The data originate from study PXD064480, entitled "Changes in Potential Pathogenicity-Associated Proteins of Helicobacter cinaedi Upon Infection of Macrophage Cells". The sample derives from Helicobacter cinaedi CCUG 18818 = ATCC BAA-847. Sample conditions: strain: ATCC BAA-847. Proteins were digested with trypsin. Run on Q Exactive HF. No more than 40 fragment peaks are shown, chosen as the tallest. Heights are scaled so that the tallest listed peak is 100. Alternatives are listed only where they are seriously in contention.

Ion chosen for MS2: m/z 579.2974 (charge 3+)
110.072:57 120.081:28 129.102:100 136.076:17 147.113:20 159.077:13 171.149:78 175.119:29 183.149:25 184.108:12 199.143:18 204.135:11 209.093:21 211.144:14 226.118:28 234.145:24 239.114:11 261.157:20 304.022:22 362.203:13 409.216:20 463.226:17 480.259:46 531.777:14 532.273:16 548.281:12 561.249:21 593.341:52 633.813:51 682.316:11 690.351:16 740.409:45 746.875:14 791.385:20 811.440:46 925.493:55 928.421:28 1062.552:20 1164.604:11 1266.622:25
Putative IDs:
1. DKDTLTHNAFLAYAR (98%)
PTMs: none; Formula: C77H118N22O24; Calculated monoisotopic mass: 1734.8689 Da; Precursor error: +0.8 ppm; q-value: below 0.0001; Measured neutral mass: 1734.870 Da
Ions assigned: H immonium at 110.072; F immonium at 120.081; Y immonium at 136.076; y1 at 175.119; b2-H2O at 226.118; int(TH) at 239.114; y3 at 409.216; b8^2 at 463.226; y4 at 480.259; y9^2 at 531.777; y5 at 593.341; y6 at 740.409; y13^2 at 746.875; y7 at 811.440; y8 at 925.493; y9 at 1062.552